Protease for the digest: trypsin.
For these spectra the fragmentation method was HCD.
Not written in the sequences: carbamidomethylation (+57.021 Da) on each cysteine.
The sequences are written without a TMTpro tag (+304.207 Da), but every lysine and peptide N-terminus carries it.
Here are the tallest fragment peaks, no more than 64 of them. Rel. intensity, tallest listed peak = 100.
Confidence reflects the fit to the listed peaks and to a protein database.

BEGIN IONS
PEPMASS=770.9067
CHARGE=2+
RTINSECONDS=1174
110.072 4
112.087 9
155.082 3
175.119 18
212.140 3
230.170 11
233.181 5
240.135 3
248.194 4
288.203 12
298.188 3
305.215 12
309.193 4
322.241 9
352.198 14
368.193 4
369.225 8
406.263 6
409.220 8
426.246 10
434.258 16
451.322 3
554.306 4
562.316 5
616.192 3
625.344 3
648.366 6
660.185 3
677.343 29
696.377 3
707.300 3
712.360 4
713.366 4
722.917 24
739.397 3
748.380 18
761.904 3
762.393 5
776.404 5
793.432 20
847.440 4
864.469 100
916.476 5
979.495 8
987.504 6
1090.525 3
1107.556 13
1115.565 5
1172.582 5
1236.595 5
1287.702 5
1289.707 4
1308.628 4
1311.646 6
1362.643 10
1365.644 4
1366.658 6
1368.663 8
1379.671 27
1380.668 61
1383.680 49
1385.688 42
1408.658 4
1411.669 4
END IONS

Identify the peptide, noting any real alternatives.
EQDAPAAQGPPR (99%)

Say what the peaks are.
{"y1 +R": 175.119, "y3 +PP": 369.225, "y4 +G": 426.246, "y5 +Q": 554.306, "y6 +A": 625.344, "y7 +A": 696.377, "y8 +P": 793.432, "y9 +A": 864.469, "y10 +D": 979.495, "y11 +Q": 1107.556, "b1 +E": 434.258, "b2 +Q": 562.316, "b3 +D": 677.343, "b4 +A": 748.380, "b6 +PA": 916.476, "b7 +A": 987.504, "b8 +Q": 1115.565, "b9 +G": 1172.582, "y3-17": 352.198, "y4-17": 409.220, "y8-17": 776.404, "y9-17": 847.440, "y11-17": 1090.525, "a1": 406.263, "p-18^2": 761.904, "p-17^2": 762.393, "internal-GP": 155.082, "internal-APA": 240.135, "internal-PAAQ": 368.193, "imm R-17": 112.087, "whole tag": 305.215}

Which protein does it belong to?
Zinc finger protein 516 (ZNF516, Q92618, Homo sapiens), residues 467 to 478.

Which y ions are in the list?
y1, y3, y4, y5, y6, y7, y8, y9, y10 and y11.

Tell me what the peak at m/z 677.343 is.
The ion b3 gives the peak at m/z 677.343; it corresponds to the first 3 residues (EQD), charge 1+.

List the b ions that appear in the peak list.
b1, b2, b3, b4, b6, b7, b8 and b9.